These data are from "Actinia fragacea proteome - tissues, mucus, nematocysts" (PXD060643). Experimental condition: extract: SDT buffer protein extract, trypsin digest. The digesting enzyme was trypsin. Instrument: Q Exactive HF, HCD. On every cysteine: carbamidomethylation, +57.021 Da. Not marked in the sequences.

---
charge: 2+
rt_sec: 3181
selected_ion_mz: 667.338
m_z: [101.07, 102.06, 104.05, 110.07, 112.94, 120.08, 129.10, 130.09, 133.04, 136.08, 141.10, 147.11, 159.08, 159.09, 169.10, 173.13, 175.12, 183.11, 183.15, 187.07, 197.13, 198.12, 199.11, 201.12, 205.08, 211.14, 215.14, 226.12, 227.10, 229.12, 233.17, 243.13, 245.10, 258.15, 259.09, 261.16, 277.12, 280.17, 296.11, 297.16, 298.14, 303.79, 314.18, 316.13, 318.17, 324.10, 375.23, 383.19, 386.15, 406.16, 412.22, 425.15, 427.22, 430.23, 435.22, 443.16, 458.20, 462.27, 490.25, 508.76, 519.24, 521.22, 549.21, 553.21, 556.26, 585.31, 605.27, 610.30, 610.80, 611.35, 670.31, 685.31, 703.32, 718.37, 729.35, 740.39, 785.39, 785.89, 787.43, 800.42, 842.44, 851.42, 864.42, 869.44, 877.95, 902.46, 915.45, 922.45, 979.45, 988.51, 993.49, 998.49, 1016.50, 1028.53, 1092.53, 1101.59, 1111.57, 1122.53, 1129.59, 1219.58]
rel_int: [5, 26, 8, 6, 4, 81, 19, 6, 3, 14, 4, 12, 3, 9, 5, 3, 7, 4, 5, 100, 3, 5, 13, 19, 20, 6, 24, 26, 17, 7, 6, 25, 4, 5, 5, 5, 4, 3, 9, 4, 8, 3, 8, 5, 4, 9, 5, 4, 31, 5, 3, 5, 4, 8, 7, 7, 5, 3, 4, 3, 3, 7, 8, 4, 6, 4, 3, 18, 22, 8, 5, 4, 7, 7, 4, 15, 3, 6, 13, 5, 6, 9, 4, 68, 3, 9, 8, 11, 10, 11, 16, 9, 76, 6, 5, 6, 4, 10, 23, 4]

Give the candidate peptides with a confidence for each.
KANPSLEEFIEG
Est. probability: 0.99

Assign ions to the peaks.
102.06: immonium E
120.08: immonium F
183.11: b2-NH3
187.07: y2-H2O
205.08: y2
297.16: b3-NH3
314.18: b3
318.17: y3
406.16: int EEF
412.22: int NPSL
427.22: int PSLE
435.22: b8^2+
508.76: b9^2+
519.24: int LEEF
556.26: int PSLEE
611.35: b6
740.39: b7
851.42: b8-H2O
869.44: b8
988.51: a9
998.49: b9-H2O
1016.50: b9
1101.59: a10
1111.57: b10-H2O
1129.59: b10

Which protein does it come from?
Myosin-2 essential light chain-like (LOC116297489, A0A6P8I212, Actinia tenebrosa), residues 76 to 87.

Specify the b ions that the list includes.
b3, b6, b7, b8, b9 and b10.

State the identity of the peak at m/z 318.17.
That peak, m/z 318.17, is y3: the last 3 residues (IEG), charge 1+.